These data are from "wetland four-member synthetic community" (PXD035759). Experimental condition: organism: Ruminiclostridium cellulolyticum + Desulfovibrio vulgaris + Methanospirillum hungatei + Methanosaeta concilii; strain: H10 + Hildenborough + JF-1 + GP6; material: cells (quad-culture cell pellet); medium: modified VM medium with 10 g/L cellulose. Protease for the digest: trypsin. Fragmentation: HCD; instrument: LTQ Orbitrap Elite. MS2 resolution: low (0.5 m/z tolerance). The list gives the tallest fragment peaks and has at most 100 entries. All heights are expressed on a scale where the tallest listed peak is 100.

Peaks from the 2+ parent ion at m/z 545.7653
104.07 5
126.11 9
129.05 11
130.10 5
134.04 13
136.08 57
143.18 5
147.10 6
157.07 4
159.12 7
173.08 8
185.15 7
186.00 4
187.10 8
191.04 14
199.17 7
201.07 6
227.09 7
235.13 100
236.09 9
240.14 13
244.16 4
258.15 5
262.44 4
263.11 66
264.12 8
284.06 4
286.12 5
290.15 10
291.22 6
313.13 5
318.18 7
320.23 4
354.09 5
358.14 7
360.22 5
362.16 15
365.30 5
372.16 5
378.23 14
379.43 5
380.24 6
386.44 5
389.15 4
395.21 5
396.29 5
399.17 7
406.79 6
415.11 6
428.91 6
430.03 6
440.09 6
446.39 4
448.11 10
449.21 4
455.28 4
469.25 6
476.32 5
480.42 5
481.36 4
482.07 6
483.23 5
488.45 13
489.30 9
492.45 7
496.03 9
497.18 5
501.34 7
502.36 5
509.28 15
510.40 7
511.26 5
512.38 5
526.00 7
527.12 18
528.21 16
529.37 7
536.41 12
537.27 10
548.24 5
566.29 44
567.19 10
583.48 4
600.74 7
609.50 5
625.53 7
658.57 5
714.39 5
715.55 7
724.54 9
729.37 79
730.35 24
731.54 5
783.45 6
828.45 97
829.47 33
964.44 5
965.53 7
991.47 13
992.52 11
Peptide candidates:
1. VYVYGMSGSK (very high)
Chemical formula: C49H75N11O15S | Calculated mass: 1089.5165 Da | Mass error: -0.4 ppm | Backbone bonds with an ion: 8 of 9 | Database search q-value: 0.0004 | Protein match: Uncharacterized protein (Ccel_2736, B8I7H4) | Residues: 118-127 | Species: Ruminiclostridium cellulolyticum | Precursor neutral mass: 1089.516 Da | Stretches of unproven order: G8-S9
Assigned peaks:
- 104.07: M immonium
- 129.05: y1-H2O
- 136.08: Y immonium
- 147.10: y1
- 235.13: a2
- 263.11: b2
- 291.22: y3
- 360.22: y4-H2O
- 362.16: b3
- 378.23: y4
- 509.28: y5
- 510.40: y5 M+1
- 548.24: y6-H2O
- 566.29: y6
- 567.19: y6 M+1
- 729.37: y7
- 730.35: y7 M+1
- 828.45: y8
- 829.47: y8 M+1
- 991.47: y9